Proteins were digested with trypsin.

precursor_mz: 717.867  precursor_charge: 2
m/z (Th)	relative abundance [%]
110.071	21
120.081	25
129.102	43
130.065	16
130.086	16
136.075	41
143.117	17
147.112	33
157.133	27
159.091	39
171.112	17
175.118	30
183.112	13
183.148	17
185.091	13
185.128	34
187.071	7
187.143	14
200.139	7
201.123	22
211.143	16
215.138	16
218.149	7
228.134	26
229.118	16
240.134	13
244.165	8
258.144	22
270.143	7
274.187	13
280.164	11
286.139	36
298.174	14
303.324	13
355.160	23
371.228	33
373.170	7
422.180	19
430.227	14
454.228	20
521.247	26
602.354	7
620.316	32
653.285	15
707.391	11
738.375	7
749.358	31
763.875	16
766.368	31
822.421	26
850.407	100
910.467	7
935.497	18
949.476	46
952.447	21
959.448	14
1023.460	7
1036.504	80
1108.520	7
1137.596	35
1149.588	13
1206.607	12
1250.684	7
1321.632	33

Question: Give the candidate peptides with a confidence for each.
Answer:
- IN[Deamidated]GLSVTEVVC[Carbamidomethyl]SR | 99%

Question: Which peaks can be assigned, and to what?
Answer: y1 = 175.118, a2 = 201.123, b2 = 229.118, a3 = 258.144, b3 = 286.139, internal-N[Deamidated]GLS = 373.170, y3 = 422.180, y4 = 521.247, y5 = 620.316, y6 = 749.358, y7 = 850.407, y8 = 949.476, y9 = 1036.504, y10 = 1149.588, y11 = 1206.607, y12 = 1321.632

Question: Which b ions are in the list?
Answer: b2 and b3.